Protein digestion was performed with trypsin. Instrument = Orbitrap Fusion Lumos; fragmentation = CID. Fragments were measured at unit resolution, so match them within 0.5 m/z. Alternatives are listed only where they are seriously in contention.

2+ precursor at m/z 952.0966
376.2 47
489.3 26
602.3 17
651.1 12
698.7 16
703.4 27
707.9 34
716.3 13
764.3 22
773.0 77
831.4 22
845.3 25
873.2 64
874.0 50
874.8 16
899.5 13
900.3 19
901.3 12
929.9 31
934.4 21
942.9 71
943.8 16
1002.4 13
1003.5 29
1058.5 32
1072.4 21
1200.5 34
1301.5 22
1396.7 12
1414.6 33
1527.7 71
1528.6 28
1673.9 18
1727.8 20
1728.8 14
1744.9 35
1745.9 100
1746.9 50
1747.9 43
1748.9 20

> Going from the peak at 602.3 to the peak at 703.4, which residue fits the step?
It works out to 101.1, which fits threonine (T) (residue mass 101.0).

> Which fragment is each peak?
* 376.2 = y1 +K[+229.1629]
* 489.3 = y2 +L
* 602.3 = y3 +L
* 703.4 = y4 +T
* 831.4 = y5 +Q
* 1058.5 = y7 +NI
* 773.0 = y9++ +K[+229.1629]E
* 716.3 = b2 +[+229.1629]-EK[+229.1629]
* 845.3 = b3 +E
* 1072.4 = b5 +NI
* 1200.5 = b6 +Q
* 1301.5 = b7 +T
* 651.1 = b7++
* 1414.6 = b8 +L
* 707.9 = b8++
* 1527.7 = b9 +L
* 1396.7 = b8-H2O
* 942.9 = parent-H2O++
* 1528.6 = b9 13C

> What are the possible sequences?
[+229.1629]-EK[+229.1629]ENIQTLLK[+229.1629] (confidence 99%)